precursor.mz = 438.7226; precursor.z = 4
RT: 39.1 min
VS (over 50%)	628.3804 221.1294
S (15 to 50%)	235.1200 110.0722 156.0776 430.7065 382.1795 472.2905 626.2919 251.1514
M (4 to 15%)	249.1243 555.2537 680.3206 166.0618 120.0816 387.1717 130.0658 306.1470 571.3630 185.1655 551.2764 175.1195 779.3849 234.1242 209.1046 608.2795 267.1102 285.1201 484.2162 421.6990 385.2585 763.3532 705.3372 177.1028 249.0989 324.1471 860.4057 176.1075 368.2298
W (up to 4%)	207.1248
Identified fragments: y1 +H = 156.08, y2 +E = 285.12, y4 +AQ = 484.22, y5 +A = 555.25, y6 +A = 626.29, y7 +H = 763.35, y7(2+) = 382.18, y8 +P = 860.41, y8(2+) = 430.71, b2 +LH = 251.15, b5 +WGG = 551.28, b6 +E = 680.32, b7 +V = 779.38, y2-H2O = 267.11, y6-H2O = 608.28, y8-H2O(2+) = 421.70, imm H = 110.07
Ranking:
1. LHWGGEVIPHAAAQEH, very strong, 99%
Cleavages seen: 11 of 15; Protein match: Bile acid-CoA:amino acid N-acyltransferase (BAAT, Q14032); Species: Homo sapiens

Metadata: The sample originates from Homo sapiens. MS2 fragmentation method: HCD.